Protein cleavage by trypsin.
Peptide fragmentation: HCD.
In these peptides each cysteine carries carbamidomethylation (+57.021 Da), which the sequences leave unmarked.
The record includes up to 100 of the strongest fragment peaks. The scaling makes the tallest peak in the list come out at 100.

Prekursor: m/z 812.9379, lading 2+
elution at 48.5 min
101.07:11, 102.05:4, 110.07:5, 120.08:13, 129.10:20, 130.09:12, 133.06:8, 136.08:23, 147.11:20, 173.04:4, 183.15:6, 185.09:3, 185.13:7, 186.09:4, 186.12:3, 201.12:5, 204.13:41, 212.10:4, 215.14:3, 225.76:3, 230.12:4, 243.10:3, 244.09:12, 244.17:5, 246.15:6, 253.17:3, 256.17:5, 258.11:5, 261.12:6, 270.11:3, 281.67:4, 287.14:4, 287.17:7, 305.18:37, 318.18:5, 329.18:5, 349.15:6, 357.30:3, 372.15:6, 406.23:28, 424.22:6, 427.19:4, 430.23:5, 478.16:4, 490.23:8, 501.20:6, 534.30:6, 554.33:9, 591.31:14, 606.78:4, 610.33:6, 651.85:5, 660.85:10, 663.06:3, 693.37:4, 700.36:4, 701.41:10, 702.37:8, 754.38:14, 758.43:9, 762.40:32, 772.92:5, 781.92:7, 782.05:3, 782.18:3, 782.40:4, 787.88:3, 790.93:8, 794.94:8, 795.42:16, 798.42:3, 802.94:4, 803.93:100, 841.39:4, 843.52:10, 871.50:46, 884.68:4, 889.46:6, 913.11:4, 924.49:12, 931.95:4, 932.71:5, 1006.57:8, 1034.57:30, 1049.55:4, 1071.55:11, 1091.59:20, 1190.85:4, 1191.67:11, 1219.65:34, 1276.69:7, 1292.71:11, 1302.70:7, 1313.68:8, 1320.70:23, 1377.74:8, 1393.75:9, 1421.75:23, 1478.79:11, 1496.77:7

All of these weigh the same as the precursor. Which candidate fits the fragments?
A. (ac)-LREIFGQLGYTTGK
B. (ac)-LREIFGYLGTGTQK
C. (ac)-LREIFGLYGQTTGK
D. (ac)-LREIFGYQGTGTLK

Pick C, (ac)-LREIFGLYGQTTGK.

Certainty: 99%
Marked peaks: imm(Q) 101.07; imm(E) 102.05; imm(F) 120.08; y1-H2O 129.10; y1-NH3 130.09; imm(Y) 136.08; y1 147.11; int(GQ) 186.09; y2-H2O 186.12; y2 204.13; int(GQT) 287.14; y3-H2O 287.17; y3 305.18; int(IFG) 318.18; int(YGQ) 349.15; y4 406.23; b3-NH3 424.22; y5 534.30; b4 554.33; y6 591.31; b10²⁺ 610.33; b11-H2O²⁺ 651.85; b11²⁺ 660.85; b5 701.41; b12-H2O²⁺ 702.37; y7 754.38; b6 758.43; parent-H2O²⁺ 803.93; b7 871.50; y9 924.49; a8 1006.57; b8 1034.57; y10 1071.55; b9 1091.59; b10 1219.65; b11-H2O 1302.70; y12 1313.68; b11 1320.70; a12 1393.75; b12 1421.75; b13 1478.79